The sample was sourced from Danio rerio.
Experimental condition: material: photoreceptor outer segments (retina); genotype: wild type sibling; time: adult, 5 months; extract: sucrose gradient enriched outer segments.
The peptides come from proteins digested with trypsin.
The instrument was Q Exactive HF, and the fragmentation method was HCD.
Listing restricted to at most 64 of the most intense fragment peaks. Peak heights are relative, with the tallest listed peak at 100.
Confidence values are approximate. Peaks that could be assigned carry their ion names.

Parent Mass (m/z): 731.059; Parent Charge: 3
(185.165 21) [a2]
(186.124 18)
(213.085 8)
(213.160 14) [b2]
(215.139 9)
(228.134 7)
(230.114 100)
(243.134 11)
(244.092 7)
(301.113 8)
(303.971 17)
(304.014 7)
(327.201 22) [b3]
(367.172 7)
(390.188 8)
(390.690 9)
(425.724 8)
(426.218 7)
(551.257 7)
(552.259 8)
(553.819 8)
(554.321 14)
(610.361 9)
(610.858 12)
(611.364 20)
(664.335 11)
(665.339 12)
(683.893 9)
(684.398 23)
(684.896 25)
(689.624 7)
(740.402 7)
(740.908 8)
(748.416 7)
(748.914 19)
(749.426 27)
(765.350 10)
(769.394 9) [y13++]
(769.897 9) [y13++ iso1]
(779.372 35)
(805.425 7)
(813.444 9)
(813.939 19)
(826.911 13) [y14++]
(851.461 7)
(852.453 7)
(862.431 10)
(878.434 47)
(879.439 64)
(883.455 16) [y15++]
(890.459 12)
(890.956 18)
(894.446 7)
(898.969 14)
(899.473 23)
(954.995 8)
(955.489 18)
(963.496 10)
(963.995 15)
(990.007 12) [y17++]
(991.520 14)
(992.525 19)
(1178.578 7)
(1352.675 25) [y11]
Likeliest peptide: VLNVIDGKPSIEEQFDIFK
Match confidence: 90%
Modified residues: none | Calculated monoisotopic mass: 2190.1572 Da | Share of listed intensity explained: 14% | Source protein: Uncharacterized protein LOC570464 precursor (wu:fu71h07, A4JYP9) | Measured neutral mass: 2190.155 Da | Residues the ladder does not order: V1-L2, G7-K8, P9-K19